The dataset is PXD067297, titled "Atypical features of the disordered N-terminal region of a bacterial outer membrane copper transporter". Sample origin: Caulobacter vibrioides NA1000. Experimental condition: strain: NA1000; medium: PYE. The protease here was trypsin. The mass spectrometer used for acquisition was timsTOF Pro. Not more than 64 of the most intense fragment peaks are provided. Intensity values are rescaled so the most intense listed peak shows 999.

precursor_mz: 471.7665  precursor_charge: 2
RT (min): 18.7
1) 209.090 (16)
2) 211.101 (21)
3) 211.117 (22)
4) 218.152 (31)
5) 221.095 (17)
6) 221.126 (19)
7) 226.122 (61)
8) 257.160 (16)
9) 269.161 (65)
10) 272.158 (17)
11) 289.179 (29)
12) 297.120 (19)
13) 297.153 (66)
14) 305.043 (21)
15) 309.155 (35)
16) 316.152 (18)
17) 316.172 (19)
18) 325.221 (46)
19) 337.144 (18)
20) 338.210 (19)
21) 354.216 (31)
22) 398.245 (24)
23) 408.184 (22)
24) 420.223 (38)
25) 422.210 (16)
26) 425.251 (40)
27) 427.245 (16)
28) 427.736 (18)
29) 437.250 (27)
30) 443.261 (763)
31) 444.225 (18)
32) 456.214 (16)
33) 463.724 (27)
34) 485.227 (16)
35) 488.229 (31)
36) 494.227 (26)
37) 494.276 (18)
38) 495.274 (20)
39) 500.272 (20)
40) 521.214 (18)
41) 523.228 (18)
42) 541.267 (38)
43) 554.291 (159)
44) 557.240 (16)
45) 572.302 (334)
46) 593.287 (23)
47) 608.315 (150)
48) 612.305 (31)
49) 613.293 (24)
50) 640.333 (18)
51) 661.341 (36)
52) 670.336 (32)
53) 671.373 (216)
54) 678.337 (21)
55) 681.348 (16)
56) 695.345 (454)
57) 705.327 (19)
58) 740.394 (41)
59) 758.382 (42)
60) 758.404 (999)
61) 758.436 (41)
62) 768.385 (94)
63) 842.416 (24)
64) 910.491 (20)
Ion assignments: 218.152 is y2, 443.261 is y5, 572.302 is y6, 671.373 is y7, 758.404 is y8, 272.158 is b3, 500.272 is b5, 554.291 is y6-H2O, 740.394 is y8-H2O, 427.245 is y9-H2O++, 427.736 is y9-NH3++, 297.153 is int PGAA, 316.152 is int SVE
Ranking:
#1 ALSVEPGAAK - 99%
Modifications: none; Formula: C41H71N11O14; Calculated monoisotopic mass: 941.5182 Da; Mass error: +0.3 ppm; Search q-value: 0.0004; Protein match: 2-polyprenyl-6-methoxyphenol hydroxylase (CCNA_00106, A0A0H3C4H9); Residues: 154-163; Protein's organism: Caulobacter vibrioides; Neutral mass: 941.518 Da
Likely also present: TFSNGYVR (2+, m/z 472.24): 437.250 is y3, 608.315 is y5, 695.345 is y6, 842.416 is y7